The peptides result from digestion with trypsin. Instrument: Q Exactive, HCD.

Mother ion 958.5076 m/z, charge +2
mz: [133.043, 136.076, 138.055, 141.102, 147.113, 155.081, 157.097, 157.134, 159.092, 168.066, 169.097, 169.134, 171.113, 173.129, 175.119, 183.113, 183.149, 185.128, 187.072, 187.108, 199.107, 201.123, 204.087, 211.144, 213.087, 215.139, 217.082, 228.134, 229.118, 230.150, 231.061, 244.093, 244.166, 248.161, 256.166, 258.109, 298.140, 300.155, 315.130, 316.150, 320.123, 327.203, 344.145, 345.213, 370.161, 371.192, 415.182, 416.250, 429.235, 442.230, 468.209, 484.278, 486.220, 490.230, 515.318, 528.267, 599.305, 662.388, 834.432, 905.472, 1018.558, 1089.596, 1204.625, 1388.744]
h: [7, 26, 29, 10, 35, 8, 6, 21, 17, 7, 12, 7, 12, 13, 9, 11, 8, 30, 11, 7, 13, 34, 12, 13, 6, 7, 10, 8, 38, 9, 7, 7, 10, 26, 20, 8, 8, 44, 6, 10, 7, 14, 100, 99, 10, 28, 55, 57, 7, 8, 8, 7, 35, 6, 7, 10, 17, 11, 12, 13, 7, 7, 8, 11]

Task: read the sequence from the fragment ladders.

Neutral precursor mass: 1915.001 Da, from m/z 958.5076 at charge 2+.

Starting from water plus a proton (19.018), the y series reads from the C-terminus:
y1 147.113: +128.095 = K
y2 248.161: +101.048 = T
y3 345.213: +97.052 = P
y4 416.250: +71.037 = A
y5 515.318: +99.068 = V
y6 662.388: +147.070 = F
y8 834.432: +172.044 = possibly D + G
y9 905.472: +71.040 = A
y10 1018.558: +113.086 = L/I
y11 1089.596: +71.038 = A
y12 1204.625: +115.029 = D
y14 1388.744: +184.119 = possibly A + L/I
Delta (MH+ - last y): 527.26 = a gap (residues unknown)

The b ladder begins at 1.007 (a proton) and is read from the N-terminus:
b2 229.118: +228.111 = possibly D + L/I, or E + V, or M + P
b3 344.145: +115.027 = D
b5 528.267: +184.122 = possibly A + L/I
b6 599.305: +71.038 = A

b 599.305 plus y 1204.625 differs from the neutral mass plus two protons by 113.09 = L/I

Together the steps give [228.111]D[184.122]ALDALA[172.044]FVAPTK, with each open stretch written as its mass. Leu and Ile weigh the same, so both are written L.

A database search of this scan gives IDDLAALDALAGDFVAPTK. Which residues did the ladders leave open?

Gap 228.111 -> ID (228.111)
Gap 184.122 -> LA (184.121)
Gap 172.044 -> GD (172.048)
Its calculated mass is 1914.994 Da, and the precursor gives 1915.001.

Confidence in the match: near certain
Peak annotations:
147.113 y1
248.161 y2
345.213 y3
416.250 y4
515.318 y5
662.388 y6
834.432 y8
905.472 y9
1018.558 y10
1089.596 y11
1204.625 y12
1388.744 y14
229.118 b2
344.145 b3
528.267 b5
599.305 b6
230.150 y2-H2O
327.203 y3-H2O
201.123 a2
316.150 a3
141.102 internal AP-CO
157.134 internal LA-CO
169.097 internal AP
171.113 internal VA
185.128 internal LA
187.072 internal DA
199.107 internal PT
231.061 internal DD
244.093 internal AGD
256.166 internal LAA
300.155 internal DLA
320.123 internal GDF
371.192 internal DLAA
415.182 internal DDLA